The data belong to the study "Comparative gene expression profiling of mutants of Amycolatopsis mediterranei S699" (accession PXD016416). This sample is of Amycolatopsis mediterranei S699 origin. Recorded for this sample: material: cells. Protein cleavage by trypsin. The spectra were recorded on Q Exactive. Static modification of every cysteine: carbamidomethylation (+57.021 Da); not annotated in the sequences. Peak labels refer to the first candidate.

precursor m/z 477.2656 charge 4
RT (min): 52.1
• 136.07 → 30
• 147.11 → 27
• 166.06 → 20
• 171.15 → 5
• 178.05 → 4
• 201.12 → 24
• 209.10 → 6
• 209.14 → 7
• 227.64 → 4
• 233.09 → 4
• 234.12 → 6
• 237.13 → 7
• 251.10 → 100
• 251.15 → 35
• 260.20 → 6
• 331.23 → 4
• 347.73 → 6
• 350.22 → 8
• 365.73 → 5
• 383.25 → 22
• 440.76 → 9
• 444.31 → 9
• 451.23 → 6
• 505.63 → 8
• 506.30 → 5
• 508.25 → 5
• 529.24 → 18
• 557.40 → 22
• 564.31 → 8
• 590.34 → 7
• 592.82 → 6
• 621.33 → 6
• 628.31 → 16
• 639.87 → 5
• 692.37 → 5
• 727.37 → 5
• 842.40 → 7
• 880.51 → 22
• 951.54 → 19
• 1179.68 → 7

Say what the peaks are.
| m/z | ion |
|---|---|
| 147.11 | y1 +K |
| 260.20 | y2 +L |
| 331.23 | y3 +A |
| 444.31 | y4 +L |
| 557.40 | y5 +L |
| 347.73 | y6^2 +H |
| 383.25 | y7^2 +A |
| 880.51 | y8 +D |
| 440.76 | y8^2 |
| 951.54 | y9 +A |
| 1179.68 | y11 +DL |
| 590.34 | y11^2 |
| 639.87 | y12^2 +V |
| 505.63 | y14^3 +HV |
| 529.24 | b4 |
| 628.31 | b5 +V |
| 727.37 | b6 +V |
| 842.40 | b7 +D |
| 251.10 | a2 |
| 209.10 | int AH |
| 209.14 | int HV-CO |
| 237.13 | int HV |
| 251.15 | int IH |
| 350.22 | int IHV |
| 451.23 | int HVVD |
| 136.07 | immonium Y |

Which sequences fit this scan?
{"DYIHVVDLADAHLLALK": 0.99}

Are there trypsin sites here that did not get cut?
No missed sites.

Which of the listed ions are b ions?
b4, b5, b6 and b7.